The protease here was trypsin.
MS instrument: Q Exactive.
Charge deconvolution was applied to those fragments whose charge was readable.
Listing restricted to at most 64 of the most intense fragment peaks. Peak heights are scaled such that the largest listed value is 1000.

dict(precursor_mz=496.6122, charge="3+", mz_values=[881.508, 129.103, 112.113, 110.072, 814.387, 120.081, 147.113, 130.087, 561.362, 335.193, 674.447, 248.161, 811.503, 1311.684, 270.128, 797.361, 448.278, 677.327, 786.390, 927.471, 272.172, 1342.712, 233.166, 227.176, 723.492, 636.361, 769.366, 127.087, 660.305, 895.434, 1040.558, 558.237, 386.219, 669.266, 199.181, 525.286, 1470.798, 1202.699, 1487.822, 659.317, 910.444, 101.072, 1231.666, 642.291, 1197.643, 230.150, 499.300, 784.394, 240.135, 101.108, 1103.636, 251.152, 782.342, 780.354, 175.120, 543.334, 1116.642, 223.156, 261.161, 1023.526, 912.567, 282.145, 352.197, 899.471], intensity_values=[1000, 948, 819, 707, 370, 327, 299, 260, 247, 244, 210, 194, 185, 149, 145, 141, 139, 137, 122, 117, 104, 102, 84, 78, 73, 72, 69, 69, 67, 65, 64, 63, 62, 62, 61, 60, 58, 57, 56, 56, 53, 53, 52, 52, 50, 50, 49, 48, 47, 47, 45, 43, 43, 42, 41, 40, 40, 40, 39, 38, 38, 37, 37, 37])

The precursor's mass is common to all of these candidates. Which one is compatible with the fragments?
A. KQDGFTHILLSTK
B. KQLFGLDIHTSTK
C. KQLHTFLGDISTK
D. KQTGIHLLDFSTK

Answer: A

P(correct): 99%
Assigned peaks:
147.113  y1 +K
248.161  y2 +T
335.193  y3 +S
448.278  y4 +L
561.362  y5 +L
674.447  y6 +I
811.503  y7 +H
1116.642  y10 +GFT
1231.666  y11 +D
677.327  b6
814.387  b7 +H
927.471  b8 +I
1040.558  b9 +L
129.103  y1-H2O
130.087  y1-NH3
230.150  y2-H2O
1342.712  y12-NH3
240.135  b2-NH3
659.317  b6-H2O
660.305  b6-NH3
797.361  b7-NH3
910.444  b8-NH3
1023.526  b9-NH3
101.108  a1
786.390  a7
899.471  a8
1487.822  precursor
199.181  internal IL-CO
223.156  internal HI-CO
227.176  internal IL
251.152  internal HI
352.197  internal THI
101.072  immonium Q
110.072  immonium H
120.081  immonium F